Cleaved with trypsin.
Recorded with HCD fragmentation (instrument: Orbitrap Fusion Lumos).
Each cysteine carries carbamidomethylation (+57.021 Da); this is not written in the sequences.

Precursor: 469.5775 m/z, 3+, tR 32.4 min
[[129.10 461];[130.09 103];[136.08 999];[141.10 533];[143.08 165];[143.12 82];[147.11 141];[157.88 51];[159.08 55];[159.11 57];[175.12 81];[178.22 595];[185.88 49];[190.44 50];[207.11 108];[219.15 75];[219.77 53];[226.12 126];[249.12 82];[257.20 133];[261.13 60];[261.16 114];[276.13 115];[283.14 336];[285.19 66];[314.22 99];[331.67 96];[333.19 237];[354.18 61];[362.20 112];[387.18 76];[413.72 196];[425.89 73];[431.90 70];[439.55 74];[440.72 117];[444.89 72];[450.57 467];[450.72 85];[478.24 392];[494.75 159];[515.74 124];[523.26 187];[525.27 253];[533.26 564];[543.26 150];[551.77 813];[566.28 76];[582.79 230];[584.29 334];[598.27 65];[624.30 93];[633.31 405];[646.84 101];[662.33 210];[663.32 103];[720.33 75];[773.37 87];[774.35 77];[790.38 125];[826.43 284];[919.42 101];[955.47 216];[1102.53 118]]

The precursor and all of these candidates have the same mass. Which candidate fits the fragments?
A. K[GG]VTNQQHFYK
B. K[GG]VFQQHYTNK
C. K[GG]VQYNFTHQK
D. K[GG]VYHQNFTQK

B, i.e. K[GG]VFQQHYTNK. Matched b and y ions stand at 3 for A, 10 for B, 3 for C and 3 for D.

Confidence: high
Ions assigned: 147.11: y1, 261.16: y2, 362.20: y3, 525.27: y4, 662.33: y5, 331.67: y5++, 790.38: y6, 533.26: y8++, 582.79: y9++, 523.26: b7++, 129.10: y1-H2O, 130.09: y1-NH3, 387.18: y6-NH3++, 450.72: y7-H2O++, 314.22: a2, 136.08: immonium Y